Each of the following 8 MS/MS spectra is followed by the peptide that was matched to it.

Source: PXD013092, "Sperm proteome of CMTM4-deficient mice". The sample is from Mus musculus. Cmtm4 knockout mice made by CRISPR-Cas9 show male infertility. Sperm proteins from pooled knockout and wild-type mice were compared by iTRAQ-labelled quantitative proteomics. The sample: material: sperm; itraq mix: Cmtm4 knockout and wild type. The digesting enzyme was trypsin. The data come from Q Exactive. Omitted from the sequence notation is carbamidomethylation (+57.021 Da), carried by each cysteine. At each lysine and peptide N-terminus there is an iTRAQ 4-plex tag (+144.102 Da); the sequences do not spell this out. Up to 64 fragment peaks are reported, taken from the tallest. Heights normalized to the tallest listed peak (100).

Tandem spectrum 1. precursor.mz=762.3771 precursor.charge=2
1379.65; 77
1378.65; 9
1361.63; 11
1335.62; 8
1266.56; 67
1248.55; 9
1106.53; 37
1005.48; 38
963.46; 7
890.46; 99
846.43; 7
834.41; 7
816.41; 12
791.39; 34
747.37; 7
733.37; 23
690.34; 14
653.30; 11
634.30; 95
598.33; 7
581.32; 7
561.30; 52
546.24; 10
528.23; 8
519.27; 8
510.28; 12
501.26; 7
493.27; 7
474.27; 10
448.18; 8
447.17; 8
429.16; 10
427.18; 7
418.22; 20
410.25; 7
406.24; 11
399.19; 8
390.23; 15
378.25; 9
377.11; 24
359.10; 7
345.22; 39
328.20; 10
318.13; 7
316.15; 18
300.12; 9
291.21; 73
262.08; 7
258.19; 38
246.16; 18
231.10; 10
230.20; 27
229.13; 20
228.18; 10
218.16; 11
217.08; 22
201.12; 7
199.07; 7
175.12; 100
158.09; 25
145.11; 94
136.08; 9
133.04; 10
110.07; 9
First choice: LCTDVTESEVAR
Confidence: 0.99
Other candidates: none
Share of listed intensity explained: 75% | Taxon: Mus musculus
Matched peaks: 175.12 is y1 | 246.16 is y2 | 345.22 is y3 | 474.27 is y4 | 561.30 is y5 | 690.34 is y6 | 791.39 is y7 | 890.46 is y8 | 1005.48 is y9 | 1106.53 is y10 | 1266.56 is y11 | 258.19 is b1 | 418.22 is b2 | 519.27 is b3 | 634.30 is b4 | 733.37 is b5 | 834.41 is b6 | 963.46 is b7 | 158.09 is y1-NH3 | 229.13 is y2-NH3 | 328.20 is y3-NH3 | 1248.55 is y11-H2O | 501.26 is b3-H2O | 816.41 is b6-H2O | 230.20 is a1 | 390.23 is a2 | 199.07 is int. TD-H2O | 201.12 is int. VT | 217.08 is int. TD | 231.10 is int. TE | 262.08 is int. CT | 300.12 is int. TES-H2O | 316.15 is int. TDV | 318.13 is int. TES | 359.10 is int. CTD-H2O | 377.11 is int. CTD | 447.17 is int. TESE | 133.04 is Imm-C(cam) | 145.11 is tag ion

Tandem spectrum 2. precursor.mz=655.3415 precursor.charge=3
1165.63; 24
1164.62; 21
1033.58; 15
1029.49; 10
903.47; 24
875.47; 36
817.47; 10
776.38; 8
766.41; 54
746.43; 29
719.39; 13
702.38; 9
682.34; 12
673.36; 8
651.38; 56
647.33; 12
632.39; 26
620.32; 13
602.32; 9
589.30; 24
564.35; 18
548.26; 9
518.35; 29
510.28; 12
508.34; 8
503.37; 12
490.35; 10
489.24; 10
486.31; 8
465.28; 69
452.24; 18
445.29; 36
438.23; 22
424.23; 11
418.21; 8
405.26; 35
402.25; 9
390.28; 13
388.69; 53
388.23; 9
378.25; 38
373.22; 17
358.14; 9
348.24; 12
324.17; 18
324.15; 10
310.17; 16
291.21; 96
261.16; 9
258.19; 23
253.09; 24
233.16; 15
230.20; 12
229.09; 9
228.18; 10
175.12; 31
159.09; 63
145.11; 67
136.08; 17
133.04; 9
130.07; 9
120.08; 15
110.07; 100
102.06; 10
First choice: IFINNEWHDSVSSK
Confidence: 0.99
Other candidates: none
Share of listed intensity explained: 63% | Taxon: Mus musculus
Matched peaks: 291.21 is y1 | 378.25 is y2 | 465.28 is y3 | 564.35 is y4 | 651.38 is y5 | 766.41 is y6 | 903.47 is y7 | 452.24 is y7 2+ | 258.19 is b1 | 405.26 is b2 | 518.35 is b3 | 632.39 is b4 | 746.43 is b5 | 875.47 is b6 | 230.20 is a1 | 490.35 is a3 | 229.09 is int. NN | 233.16 is int. FI-CO | 253.09 is int. HD | 261.16 is int. FI | 324.15 is int. WH | 358.14 is int. NNE | 489.24 is int. FINN | 102.06 is Imm-E | 110.07 is Imm-H | 120.08 is Imm-F | 159.09 is Imm-W | 145.11 is tag ion

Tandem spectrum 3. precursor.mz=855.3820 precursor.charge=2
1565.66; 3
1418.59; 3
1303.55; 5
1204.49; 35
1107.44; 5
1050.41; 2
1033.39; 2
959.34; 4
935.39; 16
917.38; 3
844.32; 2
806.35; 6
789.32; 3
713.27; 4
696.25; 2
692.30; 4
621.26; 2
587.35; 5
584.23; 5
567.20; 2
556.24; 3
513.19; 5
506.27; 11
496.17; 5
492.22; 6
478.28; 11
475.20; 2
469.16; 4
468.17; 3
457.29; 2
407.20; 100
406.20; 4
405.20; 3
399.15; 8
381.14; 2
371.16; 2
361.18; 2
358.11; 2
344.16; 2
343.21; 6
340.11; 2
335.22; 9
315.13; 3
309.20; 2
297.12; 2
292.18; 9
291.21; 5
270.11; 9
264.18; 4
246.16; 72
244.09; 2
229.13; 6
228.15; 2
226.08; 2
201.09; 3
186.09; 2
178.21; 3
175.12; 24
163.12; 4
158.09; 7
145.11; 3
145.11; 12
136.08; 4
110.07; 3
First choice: FDVPGDENAEMDAR
Confidence: 0.99
Other candidates: none
Share of listed intensity explained: 81% | Taxon: Mus musculus
Matched peaks: 175.12 is y1 | 246.16 is y2 | 361.18 is y3 | 492.22 is y4 | 621.26 is y5 | 692.30 is y6 | 806.35 is y7 | 935.39 is y8 | 1050.41 is y9 | 1107.44 is y10 | 1204.49 is y11 | 1303.55 is y12 | 1418.59 is y13 | 292.18 is b1 | 407.20 is b2 | 506.27 is b3 | 158.09 is y1-NH3 | 228.15 is y2-H2O | 229.13 is y2-NH3 | 344.16 is y3-NH3 | 475.20 is y4-NH3 | 789.32 is y7-NH3 | 917.38 is y8-H2O | 1033.39 is y9-NH3 | 264.18 is a1 | 478.28 is a3 | 186.09 is int. NA | 201.09 is int. AE | 226.08 is int. EN-H2O | 244.09 is int. EN | 270.11 is int. PGD | 297.12 is int. ENA-H2O | 315.13 is int. ENA | 399.15 is int. PGDE | 513.19 is int. PGDEN | 584.23 is int. PGDENA | 145.11 is tag ion

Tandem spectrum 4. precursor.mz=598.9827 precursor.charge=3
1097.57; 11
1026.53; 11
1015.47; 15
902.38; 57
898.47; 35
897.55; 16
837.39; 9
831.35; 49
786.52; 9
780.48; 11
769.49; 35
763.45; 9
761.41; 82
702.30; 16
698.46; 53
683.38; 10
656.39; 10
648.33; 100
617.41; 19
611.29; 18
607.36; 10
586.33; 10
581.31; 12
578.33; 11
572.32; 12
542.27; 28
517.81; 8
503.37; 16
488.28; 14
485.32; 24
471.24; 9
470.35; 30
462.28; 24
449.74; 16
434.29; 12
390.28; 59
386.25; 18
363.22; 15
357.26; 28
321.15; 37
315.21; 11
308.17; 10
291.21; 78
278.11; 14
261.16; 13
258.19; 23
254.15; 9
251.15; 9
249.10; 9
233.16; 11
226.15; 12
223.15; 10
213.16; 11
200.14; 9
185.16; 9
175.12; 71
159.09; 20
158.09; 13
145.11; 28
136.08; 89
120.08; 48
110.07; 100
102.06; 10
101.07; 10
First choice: YYACEALYNIVK
Confidence: 0.99
Other candidates: none
Share of listed intensity explained: 32% | Taxon: Mus musculus
Matched peaks: 291.21 is y1 | 390.28 is y2 | 503.37 is y3 | 617.41 is y4 | 780.48 is y5 | 308.17 is b1 | 471.24 is b2 | 542.27 is b3 | 702.30 is b4 | 831.35 is b5 | 902.38 is b6 | 1015.47 is b7 | 763.45 is y5-NH3 | 102.06 is Imm-E | 136.08 is Imm-Y | 145.11 is tag ion

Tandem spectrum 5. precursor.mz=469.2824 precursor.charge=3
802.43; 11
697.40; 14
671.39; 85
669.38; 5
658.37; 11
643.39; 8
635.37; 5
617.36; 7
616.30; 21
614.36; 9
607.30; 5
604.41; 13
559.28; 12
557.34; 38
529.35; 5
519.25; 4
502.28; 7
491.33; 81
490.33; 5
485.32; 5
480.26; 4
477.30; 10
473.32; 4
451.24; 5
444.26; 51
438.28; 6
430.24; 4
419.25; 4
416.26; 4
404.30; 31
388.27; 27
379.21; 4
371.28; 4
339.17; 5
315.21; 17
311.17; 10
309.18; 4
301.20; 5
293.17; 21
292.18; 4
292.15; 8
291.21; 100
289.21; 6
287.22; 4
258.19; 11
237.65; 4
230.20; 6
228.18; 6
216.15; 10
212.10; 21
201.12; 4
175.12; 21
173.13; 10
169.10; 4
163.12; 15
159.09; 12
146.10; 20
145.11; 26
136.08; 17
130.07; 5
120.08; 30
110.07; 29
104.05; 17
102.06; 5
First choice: AVELNMISLK
Confidence: 0.99
Other candidates: none
Share of listed intensity explained: 54% | Taxon: Mus musculus
Matched peaks: 291.21 is y1 | 404.30 is y2 | 491.33 is y3 | 604.41 is y4 | 216.15 is b1 | 315.21 is b2 | 444.26 is b3 | 557.34 is b4 | 671.39 is b5 | 802.43 is b6 | 473.32 is y3-H2O | 287.22 is a2 | 416.26 is a3 | 529.35 is a4 | 643.39 is a5 | 173.13 is int. IS-CO | 201.12 is int. IS | 102.06 is Imm-E | 104.05 is Imm-M | 145.11 is tag ion

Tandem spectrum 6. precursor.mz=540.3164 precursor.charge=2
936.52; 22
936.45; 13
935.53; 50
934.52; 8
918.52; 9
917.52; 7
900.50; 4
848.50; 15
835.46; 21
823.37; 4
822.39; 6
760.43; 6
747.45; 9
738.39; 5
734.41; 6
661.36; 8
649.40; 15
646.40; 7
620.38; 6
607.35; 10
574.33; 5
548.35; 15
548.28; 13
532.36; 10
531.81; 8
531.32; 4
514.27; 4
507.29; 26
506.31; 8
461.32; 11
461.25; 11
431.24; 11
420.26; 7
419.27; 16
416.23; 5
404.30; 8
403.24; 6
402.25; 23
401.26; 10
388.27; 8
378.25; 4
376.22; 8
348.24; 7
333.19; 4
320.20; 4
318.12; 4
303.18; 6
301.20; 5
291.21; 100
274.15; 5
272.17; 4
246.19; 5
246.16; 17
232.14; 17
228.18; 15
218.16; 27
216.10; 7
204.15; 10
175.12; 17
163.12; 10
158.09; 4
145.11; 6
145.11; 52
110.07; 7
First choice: SAQTSGLK
Confidence: 0.99
Other candidates: none
Share of listed intensity explained: 37% | Taxon: Mus musculus
Matched peaks: 291.21 is y1 | 404.30 is y2 | 461.32 is y3 | 548.35 is y4 | 649.40 is y5 | 848.50 is y7 | 232.14 is b1 | 303.18 is b2 | 431.24 is b3 | 760.43 is y6-NH3 | 514.27 is b4-H2O | 204.15 is a1 | 403.24 is a3 | 531.32 is parent-H2O 2+ | 531.81 is parent-NH3 2+ | 145.11 is tag ion

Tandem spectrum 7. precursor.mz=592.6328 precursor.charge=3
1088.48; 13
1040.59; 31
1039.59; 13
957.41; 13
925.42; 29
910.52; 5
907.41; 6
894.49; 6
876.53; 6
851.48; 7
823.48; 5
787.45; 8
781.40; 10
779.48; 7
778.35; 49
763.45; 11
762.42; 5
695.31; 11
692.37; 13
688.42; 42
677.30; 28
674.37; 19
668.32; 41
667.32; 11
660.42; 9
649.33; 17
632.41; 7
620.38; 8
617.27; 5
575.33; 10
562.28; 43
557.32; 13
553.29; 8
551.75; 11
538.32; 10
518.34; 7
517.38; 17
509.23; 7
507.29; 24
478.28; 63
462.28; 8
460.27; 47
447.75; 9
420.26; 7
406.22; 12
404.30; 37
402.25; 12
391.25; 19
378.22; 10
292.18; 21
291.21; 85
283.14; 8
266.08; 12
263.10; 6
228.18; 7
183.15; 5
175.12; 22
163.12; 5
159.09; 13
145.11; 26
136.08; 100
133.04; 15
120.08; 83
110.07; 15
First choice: FVSPIYFTDCNLR
Confidence: 0.99
Other candidates: none
Share of listed intensity explained: 54% | Taxon: Mus musculus
Matched peaks: 175.12 is y1 | 402.25 is y3 | 562.28 is y4 | 677.30 is y5 | 778.35 is y6 | 925.42 is y7 | 1088.48 is y8 | 292.18 is b1 | 391.25 is b2 | 478.28 is b3 | 575.33 is b4 | 688.42 is b5 | 851.48 is b6 | 907.41 is y7-H2O | 460.27 is b3-H2O | 557.32 is b4-H2O | 660.42 is a5 | 823.48 is a6 | 120.08 is Imm-F | 133.04 is Imm-C(cam) | 136.08 is Imm-Y | 145.11 is tag ion

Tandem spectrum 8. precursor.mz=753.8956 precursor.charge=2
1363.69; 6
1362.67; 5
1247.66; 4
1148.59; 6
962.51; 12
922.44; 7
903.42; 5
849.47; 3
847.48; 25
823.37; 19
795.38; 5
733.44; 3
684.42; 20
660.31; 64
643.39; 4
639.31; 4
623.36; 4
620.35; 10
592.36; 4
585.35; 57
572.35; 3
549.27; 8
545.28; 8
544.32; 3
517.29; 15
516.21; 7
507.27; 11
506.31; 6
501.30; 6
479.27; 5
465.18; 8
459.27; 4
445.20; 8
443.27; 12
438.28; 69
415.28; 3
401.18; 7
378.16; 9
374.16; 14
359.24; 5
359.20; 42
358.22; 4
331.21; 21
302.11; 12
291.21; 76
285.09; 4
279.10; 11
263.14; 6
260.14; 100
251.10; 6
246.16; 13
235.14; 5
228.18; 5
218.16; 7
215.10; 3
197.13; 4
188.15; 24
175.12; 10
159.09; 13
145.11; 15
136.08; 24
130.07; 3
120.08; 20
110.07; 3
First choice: DVWDYVFFK
Confidence: 0.99
Other candidates: none
Share of listed intensity explained: 75% | Taxon: Mus musculus
Matched peaks: 291.21 is y1 | 438.28 is y2 | 585.35 is y3 | 684.42 is y4 | 847.48 is y5 | 962.51 is y6 | 1148.59 is y7 | 1247.66 is y8 | 260.14 is b1 | 359.20 is b2 | 545.28 is b3 | 660.31 is b4 | 823.37 is b5 | 922.44 is b6 | 331.21 is a2 | 517.29 is a3 | 795.38 is a5 | 235.14 is int. YV-CO | 251.10 is int. DY-CO | 263.14 is int. YV | 279.10 is int. DY | 302.11 is int. WD | 378.16 is int. DYV | 401.18 is int. VWD | 465.18 is int. WDY | 120.08 is Imm-F | 136.08 is Imm-Y | 159.09 is Imm-W | 145.11 is tag ion